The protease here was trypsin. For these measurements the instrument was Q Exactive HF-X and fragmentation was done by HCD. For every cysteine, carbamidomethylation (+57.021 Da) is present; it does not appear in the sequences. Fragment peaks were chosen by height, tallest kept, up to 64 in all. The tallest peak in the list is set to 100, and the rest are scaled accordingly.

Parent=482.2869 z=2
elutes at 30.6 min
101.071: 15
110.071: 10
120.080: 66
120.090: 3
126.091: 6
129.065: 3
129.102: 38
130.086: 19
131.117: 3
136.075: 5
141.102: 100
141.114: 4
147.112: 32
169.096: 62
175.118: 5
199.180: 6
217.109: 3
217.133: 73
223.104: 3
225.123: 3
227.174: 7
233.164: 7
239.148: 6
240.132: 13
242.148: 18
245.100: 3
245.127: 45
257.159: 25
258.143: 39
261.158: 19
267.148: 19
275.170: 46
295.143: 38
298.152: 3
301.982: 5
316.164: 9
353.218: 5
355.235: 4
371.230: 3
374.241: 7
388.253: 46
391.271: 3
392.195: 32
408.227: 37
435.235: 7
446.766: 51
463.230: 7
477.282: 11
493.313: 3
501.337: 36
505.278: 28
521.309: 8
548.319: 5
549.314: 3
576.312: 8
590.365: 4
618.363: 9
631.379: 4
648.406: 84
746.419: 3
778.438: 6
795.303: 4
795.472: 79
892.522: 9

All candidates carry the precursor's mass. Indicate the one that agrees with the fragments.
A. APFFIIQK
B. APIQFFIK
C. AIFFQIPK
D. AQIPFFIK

Pick A, APFFIIQK.

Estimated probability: 99%
Marked peaks: 147.11 (y1) | 275.17 (y2) | 388.25 (y3) | 501.34 (y4) | 648.41 (y5) | 795.47 (y6) | 892.52 (y7) | 446.77 (y7^2+) | 169.10 (b2) | 316.16 (b3) | 463.23 (b4) | 576.31 (b5) | 129.10 (y1-H2O) | 130.09 (y1-NH3) | 257.16 (y2-H2O) | 258.14 (y2-NH3) | 371.23 (y3-NH3) | 631.38 (y5-NH3) | 778.44 (y6-NH3) | 298.15 (b3-H2O) | 141.10 (a2) | 435.24 (a4) | 548.32 (a5) | 199.18 (int. II-CO) | 217.13 (int. PF-CO) | 227.17 (int. II) | 233.16 (int. FI-CO) | 242.15 (int. IQ) | 245.13 (int. PF) | 261.16 (int. FI) | 267.15 (int. FF-CO) | 295.14 (int. FF) | 355.24 (int. IIQ) | 374.24 (int. FII) | 392.20 (int. PFF) | 408.23 (int. FFI) | 505.28 (int. PFFI) | 521.31 (int. FFII) | 618.36 (int. PFFII) | 746.42 (int. PFFIIQ) | 101.07 (imm Q) | 120.08 (imm F)